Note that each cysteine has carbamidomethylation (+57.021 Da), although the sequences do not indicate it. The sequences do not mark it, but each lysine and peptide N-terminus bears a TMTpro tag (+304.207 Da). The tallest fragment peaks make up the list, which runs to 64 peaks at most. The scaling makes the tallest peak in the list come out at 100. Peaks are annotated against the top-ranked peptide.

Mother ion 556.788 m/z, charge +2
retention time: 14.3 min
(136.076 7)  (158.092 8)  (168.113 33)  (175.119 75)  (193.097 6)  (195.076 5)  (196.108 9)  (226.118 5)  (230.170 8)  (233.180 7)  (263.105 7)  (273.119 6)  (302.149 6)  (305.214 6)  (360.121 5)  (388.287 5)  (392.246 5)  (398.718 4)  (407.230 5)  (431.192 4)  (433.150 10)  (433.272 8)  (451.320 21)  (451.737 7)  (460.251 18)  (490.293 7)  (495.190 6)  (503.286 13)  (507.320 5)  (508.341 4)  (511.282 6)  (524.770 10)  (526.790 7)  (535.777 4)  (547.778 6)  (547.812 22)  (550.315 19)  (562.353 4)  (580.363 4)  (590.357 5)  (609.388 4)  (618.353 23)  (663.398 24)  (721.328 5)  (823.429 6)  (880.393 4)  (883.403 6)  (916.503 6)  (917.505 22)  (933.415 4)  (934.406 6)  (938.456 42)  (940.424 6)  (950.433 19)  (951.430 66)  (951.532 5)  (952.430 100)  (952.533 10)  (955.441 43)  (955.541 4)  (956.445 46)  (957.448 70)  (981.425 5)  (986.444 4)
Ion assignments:
m/z 175.119: y1
m/z 721.328: y6
m/z 392.246: b1
m/z 550.315: b3
m/z 663.398: b4
m/z 823.429: b5
m/z 938.456: b6
m/z 158.092: y1-NH3
m/z 273.119: y2-NH3
m/z 433.150: y3-NH3
m/z 547.778: parent-H2O++
m/z 305.214: whole tag
Best hit: SSALCDR, probability 0.90
Mods: only the fixed ones
Formula: C38[13C]7H78N12[15N]2O16S
Matched intensity: 23%
Cleavages seen: 5 of 6
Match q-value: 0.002
Source protein: Serine/threonine-protein phosphatase 2A 55 kDa regulatory subunit B delta isoform (Ppp2r2d, Q925E7)
Residues: 264-270
Order not fixed by the main ion series: S2-A3

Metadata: The biological material was derived from Mus musculus. Proximity biotinylation with an Arl13b-TurboID knock-in mouse was used to map the proteome of primary cilia in brain and compare it with kidney cilia. Streptavidin-enriched biotinylated proteins from TurboID and control tissues were quantified by multiplexed TMTpro proteomics after high-pH fractionation. Experimental condition: extract: streptavidin-enriched biotinylated proteins; fraction: fraction 2. Protein cleavage by trypsin. MS2 fragmentation method: HCD.